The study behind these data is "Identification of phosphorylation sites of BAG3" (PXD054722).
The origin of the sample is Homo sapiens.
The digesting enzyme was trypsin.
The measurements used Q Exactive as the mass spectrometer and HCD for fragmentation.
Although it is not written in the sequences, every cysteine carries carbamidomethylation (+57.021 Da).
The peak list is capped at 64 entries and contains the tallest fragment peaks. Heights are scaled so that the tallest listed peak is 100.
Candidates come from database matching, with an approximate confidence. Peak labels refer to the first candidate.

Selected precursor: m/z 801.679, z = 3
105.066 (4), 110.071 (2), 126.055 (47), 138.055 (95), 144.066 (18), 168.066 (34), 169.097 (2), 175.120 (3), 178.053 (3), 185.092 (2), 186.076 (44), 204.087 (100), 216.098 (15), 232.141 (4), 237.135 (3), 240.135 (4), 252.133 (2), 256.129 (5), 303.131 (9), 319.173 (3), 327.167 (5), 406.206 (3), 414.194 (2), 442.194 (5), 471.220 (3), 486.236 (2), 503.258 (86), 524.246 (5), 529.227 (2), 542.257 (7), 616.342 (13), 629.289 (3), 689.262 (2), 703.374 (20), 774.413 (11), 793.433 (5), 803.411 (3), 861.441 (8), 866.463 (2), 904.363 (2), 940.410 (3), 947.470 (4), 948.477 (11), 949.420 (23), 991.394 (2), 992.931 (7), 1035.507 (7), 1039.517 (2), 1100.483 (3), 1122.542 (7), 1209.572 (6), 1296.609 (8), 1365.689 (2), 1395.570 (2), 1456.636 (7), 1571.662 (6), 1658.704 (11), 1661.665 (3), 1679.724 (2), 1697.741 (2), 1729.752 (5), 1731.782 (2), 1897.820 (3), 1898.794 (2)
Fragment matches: HexNAc fragment oxonium (138.055), HexNAc fragment oxonium (144.066), HexNAc-2H2O oxonium (168.066), PA internal (169.097), y(1) (175.120), SP internal (185.092), HexNAc-H2O oxonium (186.076), HexNAc oxonium (204.087), b(2) (216.098), y(2) (232.141), PAA internal (240.135), y(5)^2 (252.133), SPA internal (256.129), b(3) (303.131), y(3) (319.173), SPAA internal (327.167), y(4) (406.206), PAASD internal (442.194), b(5) (471.220), y(5)-NH3 (486.236), y(5) (503.258), b(6)-H2O (524.246), b(6) (542.257), y(6) (616.342), b(7) (629.289), y(7) (703.374), y(8) (774.413), y(9) (861.441), y(20)-H2O^2 (940.410), y(10) (948.477), y(20)^2 (949.420), y(21)^2 (992.931), y(11) (1035.507), Y0^2 (1100.483), y(12) (1122.542), y(13) (1209.572), y(14) (1296.609), y(15) (1456.636), y(16) (1571.662), y(17) (1658.704), y(20) (1897.820)
Best candidate: SQSPAASDCSSSSSSASLPSSGR plus O-linked sugar of composition HexNAc1 (+203.079 Da), site not determined, good
Precursor neutral mass: 2402.015 Da